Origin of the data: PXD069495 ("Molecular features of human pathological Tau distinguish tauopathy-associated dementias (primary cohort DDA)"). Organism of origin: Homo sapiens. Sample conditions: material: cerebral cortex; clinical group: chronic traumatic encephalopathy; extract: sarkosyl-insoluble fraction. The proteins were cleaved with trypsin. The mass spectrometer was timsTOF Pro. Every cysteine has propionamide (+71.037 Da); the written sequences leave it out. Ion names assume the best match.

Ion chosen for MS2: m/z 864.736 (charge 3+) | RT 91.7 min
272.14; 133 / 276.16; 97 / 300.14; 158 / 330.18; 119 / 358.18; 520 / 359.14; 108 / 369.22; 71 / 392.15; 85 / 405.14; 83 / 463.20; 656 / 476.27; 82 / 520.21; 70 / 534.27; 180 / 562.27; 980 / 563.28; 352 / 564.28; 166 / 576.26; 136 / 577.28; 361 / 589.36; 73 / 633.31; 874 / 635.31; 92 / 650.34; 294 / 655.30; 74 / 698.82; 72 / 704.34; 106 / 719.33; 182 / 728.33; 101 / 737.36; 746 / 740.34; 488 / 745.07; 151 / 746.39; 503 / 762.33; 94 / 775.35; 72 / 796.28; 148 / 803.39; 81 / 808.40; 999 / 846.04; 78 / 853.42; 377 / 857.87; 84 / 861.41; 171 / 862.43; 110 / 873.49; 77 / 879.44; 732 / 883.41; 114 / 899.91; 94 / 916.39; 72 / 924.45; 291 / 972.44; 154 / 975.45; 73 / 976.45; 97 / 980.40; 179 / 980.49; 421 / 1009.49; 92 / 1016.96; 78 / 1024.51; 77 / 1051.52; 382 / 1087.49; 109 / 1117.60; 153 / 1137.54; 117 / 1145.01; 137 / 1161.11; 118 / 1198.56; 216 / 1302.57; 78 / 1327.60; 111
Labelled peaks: no assignments
Top hit: unassigned